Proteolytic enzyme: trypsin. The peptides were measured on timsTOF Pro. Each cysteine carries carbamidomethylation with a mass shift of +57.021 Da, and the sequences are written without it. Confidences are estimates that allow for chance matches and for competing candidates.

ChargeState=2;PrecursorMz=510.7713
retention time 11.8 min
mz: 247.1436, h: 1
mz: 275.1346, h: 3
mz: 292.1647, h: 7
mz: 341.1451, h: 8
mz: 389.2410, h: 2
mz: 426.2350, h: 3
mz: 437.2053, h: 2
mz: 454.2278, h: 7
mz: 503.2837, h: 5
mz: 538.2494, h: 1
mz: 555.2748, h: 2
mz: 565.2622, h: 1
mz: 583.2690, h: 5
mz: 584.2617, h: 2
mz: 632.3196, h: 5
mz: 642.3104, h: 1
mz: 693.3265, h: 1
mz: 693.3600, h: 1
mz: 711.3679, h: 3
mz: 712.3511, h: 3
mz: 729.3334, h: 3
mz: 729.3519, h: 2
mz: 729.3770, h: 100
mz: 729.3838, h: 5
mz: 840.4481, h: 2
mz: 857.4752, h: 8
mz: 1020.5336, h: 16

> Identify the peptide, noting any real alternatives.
{"YKPENLEK": 0.99}

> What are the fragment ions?
275.1346 (b2-NH3), 292.1647 (b2), 341.1451 (int PEN), 389.2410 (y3), 454.2278 (int PENL), 503.2837 (y4), 583.2690 (int PENLE), 632.3196 (y5), 711.3679 (y6-H2O), 712.3511 (y6-NH3), 729.3770 (y6), 840.4481 (y7-NH3), 857.4752 (y7), 1020.5336 (prec)

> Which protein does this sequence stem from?
Bifunctional protein PutA (putA, A0A0H3C5Q1), residues 927 to 934.